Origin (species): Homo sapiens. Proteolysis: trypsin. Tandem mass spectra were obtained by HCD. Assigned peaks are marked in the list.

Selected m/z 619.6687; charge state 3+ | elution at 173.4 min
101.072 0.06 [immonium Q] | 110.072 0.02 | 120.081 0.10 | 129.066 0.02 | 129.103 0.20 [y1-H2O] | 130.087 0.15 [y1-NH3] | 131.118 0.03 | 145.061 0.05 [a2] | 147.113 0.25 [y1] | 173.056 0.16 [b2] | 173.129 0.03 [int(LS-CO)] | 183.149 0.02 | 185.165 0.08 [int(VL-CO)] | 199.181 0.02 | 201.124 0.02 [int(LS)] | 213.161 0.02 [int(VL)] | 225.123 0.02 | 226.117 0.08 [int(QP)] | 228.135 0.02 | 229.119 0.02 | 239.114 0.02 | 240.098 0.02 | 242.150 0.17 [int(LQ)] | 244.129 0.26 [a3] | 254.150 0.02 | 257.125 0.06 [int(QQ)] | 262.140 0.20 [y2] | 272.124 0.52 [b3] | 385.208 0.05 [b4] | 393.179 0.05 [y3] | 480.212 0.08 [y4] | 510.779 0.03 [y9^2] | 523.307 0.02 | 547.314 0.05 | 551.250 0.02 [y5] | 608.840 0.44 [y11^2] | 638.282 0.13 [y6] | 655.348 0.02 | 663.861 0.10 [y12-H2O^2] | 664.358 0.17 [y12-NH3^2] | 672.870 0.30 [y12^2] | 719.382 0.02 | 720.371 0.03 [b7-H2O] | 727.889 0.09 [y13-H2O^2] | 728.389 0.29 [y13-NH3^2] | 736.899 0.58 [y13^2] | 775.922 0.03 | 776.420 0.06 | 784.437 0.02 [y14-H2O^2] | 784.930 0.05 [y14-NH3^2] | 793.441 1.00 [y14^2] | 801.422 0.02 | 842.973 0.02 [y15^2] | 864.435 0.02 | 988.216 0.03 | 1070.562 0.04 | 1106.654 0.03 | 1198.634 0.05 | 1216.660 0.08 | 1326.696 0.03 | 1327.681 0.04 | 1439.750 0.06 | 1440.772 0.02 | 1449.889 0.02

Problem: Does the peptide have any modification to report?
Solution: No, nothing to report.

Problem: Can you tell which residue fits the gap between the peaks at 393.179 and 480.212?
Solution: The gap is 87.033, which matches serine (S), residue mass 87.032.

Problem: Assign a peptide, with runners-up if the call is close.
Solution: DGVLQQPVRLLSASMDK [very strong, 99%]

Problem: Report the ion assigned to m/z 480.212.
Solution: m/z: 480.212 | Ion: y4 | Description: the last 4 residues (SMDK), charge 1+